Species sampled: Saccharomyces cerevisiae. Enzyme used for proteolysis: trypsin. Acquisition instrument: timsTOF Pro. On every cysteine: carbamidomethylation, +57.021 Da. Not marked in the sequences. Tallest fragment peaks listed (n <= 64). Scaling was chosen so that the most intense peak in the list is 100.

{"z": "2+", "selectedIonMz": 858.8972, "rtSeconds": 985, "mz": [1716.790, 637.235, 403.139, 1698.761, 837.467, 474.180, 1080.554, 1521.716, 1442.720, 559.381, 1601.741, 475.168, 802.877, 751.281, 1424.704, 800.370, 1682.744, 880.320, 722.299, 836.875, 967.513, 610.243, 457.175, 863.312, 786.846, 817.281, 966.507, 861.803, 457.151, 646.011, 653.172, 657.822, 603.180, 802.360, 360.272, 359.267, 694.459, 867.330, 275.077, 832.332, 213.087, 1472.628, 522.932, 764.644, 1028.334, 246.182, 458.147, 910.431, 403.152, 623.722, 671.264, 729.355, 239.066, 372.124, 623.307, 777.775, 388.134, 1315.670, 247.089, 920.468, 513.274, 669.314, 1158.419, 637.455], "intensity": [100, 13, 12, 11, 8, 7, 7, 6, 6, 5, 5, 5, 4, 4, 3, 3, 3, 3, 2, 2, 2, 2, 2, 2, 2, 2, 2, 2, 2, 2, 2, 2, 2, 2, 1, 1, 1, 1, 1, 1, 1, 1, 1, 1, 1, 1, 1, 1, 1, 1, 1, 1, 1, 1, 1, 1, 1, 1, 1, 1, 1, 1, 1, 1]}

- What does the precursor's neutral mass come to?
  It is 1715.780 Da, since (m/z − 1.00728) × 2 gives that value.

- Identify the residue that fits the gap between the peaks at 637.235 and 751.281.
  The gap equals 114.046 and corresponds to asparagine (N), which has a residue mass of 114.043.

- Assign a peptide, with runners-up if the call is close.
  {"NCQAYNEYDSLIVK": "99%"}

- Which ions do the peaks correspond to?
  246.182 [y2], 359.267 [y3], 559.381 [y5], 837.467 [y7], 966.507 [y8], 1080.554 [y9], 657.822 [y11^2], 1442.720 [y12], 275.077 [b2], 403.139 [b3], 474.180 [b4], 637.235 [b5], 751.281 [b6], 880.320 [b7], 1158.419 [b9], 1424.704 [y12-18], 457.151 [b4-17], 863.312 [b7-17], 247.089 [a2], 1716.790 [precursor], 967.513 [y8 isotope]